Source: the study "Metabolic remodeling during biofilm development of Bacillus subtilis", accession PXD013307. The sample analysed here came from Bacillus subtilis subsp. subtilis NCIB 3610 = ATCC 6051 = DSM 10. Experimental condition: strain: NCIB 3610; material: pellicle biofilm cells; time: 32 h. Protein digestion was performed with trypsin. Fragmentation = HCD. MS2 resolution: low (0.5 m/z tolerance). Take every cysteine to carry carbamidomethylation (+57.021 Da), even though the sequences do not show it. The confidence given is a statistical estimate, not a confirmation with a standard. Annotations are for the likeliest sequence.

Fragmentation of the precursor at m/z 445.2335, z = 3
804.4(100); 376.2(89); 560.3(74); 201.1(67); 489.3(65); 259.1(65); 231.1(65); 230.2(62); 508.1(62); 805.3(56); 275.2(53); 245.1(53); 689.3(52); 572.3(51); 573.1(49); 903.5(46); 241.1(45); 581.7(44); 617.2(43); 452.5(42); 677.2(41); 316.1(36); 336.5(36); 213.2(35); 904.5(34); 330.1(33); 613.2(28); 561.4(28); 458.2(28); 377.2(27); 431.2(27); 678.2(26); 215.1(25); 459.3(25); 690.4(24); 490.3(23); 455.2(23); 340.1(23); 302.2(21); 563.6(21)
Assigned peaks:
804.4,y7
376.2,y3
560.3,y5
489.3,y4
805.3,y7 M+1
275.2,y2
245.1,y4²⁺
689.3,y6
903.5,y8
581.7,y10²⁺
617.2,y11²⁺
452.5,y8²⁺
904.5,y8 M+1
561.4,y5 M+1
377.2,y3 M+1
431.2,b4
690.4,y6 M+1
490.3,y4 M+1
302.2,b3 or y8³⁺
Best hit: TAEEVDEALTKK (high)
Modifications: none
Theoretical neutral mass: 1332.6773 Da
Mass error: +1.0 ppm
Matched intensity: 52%
Bond coverage: 9 of 11
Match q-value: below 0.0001
Taxon: Bacillus subtilis
Order not shown by the fragments: none